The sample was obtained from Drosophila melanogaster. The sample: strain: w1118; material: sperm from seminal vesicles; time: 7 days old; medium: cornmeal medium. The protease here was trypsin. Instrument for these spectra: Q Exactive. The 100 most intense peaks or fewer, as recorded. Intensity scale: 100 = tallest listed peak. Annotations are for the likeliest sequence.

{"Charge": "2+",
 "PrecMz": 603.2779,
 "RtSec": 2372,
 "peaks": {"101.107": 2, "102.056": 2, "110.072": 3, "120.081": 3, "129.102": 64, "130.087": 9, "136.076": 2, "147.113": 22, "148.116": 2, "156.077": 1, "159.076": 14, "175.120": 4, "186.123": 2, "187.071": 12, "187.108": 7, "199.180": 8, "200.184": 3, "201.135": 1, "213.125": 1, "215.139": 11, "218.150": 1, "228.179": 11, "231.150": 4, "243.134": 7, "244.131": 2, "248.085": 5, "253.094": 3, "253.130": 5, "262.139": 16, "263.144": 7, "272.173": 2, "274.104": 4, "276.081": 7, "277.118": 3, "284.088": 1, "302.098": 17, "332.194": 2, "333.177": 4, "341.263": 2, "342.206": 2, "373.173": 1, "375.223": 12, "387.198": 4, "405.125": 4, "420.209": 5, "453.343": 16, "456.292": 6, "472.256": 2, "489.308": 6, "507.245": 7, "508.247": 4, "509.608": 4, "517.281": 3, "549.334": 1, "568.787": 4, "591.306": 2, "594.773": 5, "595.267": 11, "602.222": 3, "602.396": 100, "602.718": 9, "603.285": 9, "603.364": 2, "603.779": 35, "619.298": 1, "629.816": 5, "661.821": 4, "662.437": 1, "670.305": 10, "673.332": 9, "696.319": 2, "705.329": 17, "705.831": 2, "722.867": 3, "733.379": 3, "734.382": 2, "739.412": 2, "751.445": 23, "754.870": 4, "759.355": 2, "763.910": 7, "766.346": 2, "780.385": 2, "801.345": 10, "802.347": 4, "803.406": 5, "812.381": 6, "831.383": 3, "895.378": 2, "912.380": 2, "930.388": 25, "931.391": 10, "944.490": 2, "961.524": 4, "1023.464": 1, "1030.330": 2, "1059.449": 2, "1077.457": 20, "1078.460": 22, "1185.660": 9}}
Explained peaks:
* 129.10 = y1-H2O
* 147.11 = y1
* 1078.46 = y9 isotope
* 1077.46 = y9
* 801.35 = y7
* 670.31 = y6
* 130.09 = y1-NH3
* 507.25 = y5
* 420.21 = y4
* 274.10 = SGE internal
* 333.18 = y3
* 508.25 = y5 isotope
* 802.35 = y7 isotope
* 120.08 = F immonium
* 101.11 = a1
* 148.12 = y1 isotope
* 102.06 = E immonium
* 1059.45 = b9
* 136.08 = Y immonium
Best match: KFEMYSSGEK (firm)
Modifications: none; Elemental formula: C53H80N12O18S; Mass error: -1.8 ppm; Matched intensity: 26%; Cleavages seen: 7 of 9; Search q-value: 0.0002; Observed mass: 1204.541 Da
Further peaks fit a co-eluting peptide: DADVSGELKEM[+15.9949]SAEGQK, 3+, precursor 603.94. Ions: b2 187.07, b3 302.10, y3 332.19, y7 766.35, y8 895.38